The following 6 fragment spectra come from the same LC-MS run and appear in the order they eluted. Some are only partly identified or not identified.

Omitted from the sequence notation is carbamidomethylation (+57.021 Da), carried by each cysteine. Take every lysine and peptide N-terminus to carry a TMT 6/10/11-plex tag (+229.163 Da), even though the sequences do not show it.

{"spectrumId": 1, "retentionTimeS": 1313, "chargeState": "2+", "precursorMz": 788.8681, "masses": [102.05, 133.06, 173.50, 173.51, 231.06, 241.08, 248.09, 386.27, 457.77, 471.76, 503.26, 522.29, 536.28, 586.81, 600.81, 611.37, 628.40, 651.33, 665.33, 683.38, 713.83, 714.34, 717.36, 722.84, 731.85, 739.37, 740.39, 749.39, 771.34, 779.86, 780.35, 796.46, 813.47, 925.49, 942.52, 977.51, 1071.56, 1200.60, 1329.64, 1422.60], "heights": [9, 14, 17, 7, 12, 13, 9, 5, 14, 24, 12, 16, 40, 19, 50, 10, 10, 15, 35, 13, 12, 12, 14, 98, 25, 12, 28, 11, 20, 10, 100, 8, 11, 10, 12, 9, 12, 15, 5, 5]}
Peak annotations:
y1 133.06
y2 248.09
b1 386.27
b3 628.40
b5 813.47
b6 942.52
b6(2+) 471.76
b7 1071.56
b7(2+) 536.28
b8 1200.60
b8(2+) 600.81
b9 1329.64
b9(2+) 665.33
b10(2+) 722.84
y2-17 231.06
b3-17 611.37
b5-17 796.46
b6-17 925.49
b10-18(2+) 713.83
precursor-18(2+) 779.86
precursor-17(2+) 780.35
E immonium 102.05
b10-18(2+) M+1 714.34
Hits:
- RLEGQEEEEDN, high, 99%
Calculated monoisotopic mass: 1575.7215 Da | Mass error: +0.1 ppm | Bond coverage: 8 of 10 | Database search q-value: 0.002 | Observed mass: 1575.722 Da

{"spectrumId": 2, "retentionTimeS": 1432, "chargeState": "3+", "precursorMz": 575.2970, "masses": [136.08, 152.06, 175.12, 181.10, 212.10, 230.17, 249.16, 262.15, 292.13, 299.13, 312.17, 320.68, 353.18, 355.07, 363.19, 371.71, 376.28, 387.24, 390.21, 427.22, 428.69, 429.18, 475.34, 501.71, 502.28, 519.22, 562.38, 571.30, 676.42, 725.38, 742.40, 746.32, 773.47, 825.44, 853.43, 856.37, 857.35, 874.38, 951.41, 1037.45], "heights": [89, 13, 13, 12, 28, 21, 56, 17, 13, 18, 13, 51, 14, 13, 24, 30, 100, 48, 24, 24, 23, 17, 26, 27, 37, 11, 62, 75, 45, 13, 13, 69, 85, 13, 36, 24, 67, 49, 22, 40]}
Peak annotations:
y1 376.28
y2 475.34
y3 562.38
y4 676.42
y5 773.47
y5(2+) 387.24
b3 502.28
b7 951.41
b4-98 571.30
b6-98 725.38
b7-98 853.43
internal-PNS 299.13
whole tag 230.17
Hits:
- ASNS[Phospho]PGQPNSVK, high, 99%
Calculated monoisotopic mass: 1722.8708 Da | Mass error: -0.9 ppm | Bond coverage: 6 of 11 | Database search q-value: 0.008 | Observed mass: 1722.869 Da

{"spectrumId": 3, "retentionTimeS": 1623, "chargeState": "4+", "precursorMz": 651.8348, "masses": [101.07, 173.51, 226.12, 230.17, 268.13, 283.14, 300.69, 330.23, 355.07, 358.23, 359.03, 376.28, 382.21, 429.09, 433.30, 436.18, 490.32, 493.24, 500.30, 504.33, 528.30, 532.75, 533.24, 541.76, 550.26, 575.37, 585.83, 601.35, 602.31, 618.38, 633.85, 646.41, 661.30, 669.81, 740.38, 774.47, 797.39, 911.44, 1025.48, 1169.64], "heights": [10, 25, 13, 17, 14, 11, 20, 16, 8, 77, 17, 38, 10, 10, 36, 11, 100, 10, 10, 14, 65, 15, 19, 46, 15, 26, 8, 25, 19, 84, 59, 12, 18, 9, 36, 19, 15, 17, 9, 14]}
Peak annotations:
y1 376.28
y2 433.30
y3 490.32
y4 618.38
y6 774.47
y8(2+) 500.30
y10 1169.64
y11(2+) 633.85
b2 358.23
b4 528.30
b6 740.38
b7 797.39
b8 911.44
b9 1025.48
y4-17 601.35
a2 330.23
internal-PQ 226.12
internal-P[Oxidation]GP 268.13
internal-QGP 283.14
internal-PQGV 382.21
internal-PP[Oxidation]GPQ 493.24
internal-PP[Oxidation]GPQG 550.26
Q immonium 101.07
whole tag 230.17
Hits:
- GAP[Oxidation]GPDGNNGAQGPP[Oxidation]GPQGVQGGK, medium, 70%
- anything else, very low, 30%
Observed mass: 2603.310 Da

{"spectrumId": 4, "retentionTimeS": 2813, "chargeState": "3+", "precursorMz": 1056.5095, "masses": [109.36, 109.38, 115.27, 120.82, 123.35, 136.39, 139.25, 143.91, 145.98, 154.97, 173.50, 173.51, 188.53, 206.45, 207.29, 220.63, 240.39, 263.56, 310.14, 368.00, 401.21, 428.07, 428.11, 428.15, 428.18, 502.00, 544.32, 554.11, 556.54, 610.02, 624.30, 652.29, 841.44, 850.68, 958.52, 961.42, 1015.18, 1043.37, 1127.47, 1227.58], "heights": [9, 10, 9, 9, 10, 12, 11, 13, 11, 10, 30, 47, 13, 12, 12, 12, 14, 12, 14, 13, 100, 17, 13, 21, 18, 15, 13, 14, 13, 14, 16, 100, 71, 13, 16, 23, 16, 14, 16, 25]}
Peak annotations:
y3 401.21
y7 841.44
y10 1227.58
b4 652.29
b7 961.42
internal-PPD 310.14
Hits:
- SS[Phospho]PAPPDLPTPGSAAGVQQEEPETIPER selected as M+1, low, 55%
- S[Phospho]SPAPPDLPTPGSAAGVQQEEPETIPER selected as M+1, very low, 5%
- anything else, low, 40%
Too few site-determining ions to place the modification firmly.
Observed mass: 3166.507 Da (M+1 peak)

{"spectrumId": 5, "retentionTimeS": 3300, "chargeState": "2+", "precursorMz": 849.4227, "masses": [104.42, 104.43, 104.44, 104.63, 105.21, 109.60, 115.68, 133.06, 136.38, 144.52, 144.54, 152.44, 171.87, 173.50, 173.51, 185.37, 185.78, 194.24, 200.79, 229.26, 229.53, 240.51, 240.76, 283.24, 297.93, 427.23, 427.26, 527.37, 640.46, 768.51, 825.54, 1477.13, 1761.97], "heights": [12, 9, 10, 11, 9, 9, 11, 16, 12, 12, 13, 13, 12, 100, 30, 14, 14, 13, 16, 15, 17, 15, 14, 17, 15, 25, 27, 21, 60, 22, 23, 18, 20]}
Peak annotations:
b3 527.37
b4 640.46
b5 768.51
b6 825.54
Hits:
- ALLLQGPSQSS[Phospho]SEA selected as M+1, very low, 20%
- ALLLQGPSQS[Phospho]SSEA selected as M+1, very low, 20%
- ALLLQGPS[Phospho]QSSSEA selected as M+1, very low, 20%
- ALLLQGPSQSSS[Phospho]EA selected as M+1, very low, 15%
- anything else, very low, 25%
Too few site-determining ions to place the modification firmly.
Observed mass: 1696.831 Da (M+1 peak)

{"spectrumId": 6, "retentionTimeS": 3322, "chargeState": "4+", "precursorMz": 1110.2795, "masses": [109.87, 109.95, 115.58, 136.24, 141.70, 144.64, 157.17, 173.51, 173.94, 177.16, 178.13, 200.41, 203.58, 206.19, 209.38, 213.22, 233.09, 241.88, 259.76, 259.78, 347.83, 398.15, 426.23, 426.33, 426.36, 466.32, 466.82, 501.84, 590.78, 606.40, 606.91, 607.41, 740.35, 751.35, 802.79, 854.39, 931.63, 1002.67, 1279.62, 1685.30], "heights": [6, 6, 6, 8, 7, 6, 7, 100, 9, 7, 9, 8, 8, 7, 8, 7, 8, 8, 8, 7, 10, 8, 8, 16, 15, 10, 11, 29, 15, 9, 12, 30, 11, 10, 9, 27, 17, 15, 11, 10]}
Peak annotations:
y4 931.63
y4(2+) 466.32
y5 1002.67
y5(2+) 501.84
y7(2+) 606.91
b4 740.35
b5 854.39
b10 1279.62
y4(2+) M+1 466.82
y7(2+) M+1 607.41
Hits:
- YM[Oxidation]AENPTAGVVQEEEEDNLEYDS[Phospho]DGNPIAPTKK selected as M+1, very low, 30%
- YM[Oxidation]AENPTAGVVQEEEEDNLEY[Phospho]DSDGNPIAPTKK selected as M+1, very low, 30%
- anything else, low, 40%
Too few site-determining ions to place the modification firmly.
Observed mass: 4437.089 Da (M+1 peak)

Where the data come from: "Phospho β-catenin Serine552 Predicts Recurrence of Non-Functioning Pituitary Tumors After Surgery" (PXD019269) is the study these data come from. The sample was taken from Homo sapiens. SDS lysis of frozen tumour tissue, pooling per subgroup, trypsin digestion, TMT 4-plex labelling, basic pH RP fractionation into 12 fractions, TiO2 phosphopeptide enrichment; nanoLC-MS/MS on Orbitrap Fusion/Velos, HCD, data-dependent. Experimental condition: material: pituitary tumour tissue; clinical group: non-functioning pituitary tumour; extract: TiO2 phosphopeptide enrichment; tmt channels: non-invasive/non-recurrent (126), invasive (127, 129), recurrent (130); fraction: bRPLC fraction 1. Proteolysis was carried out with trypsin. How were the ions fragmented? By HCD.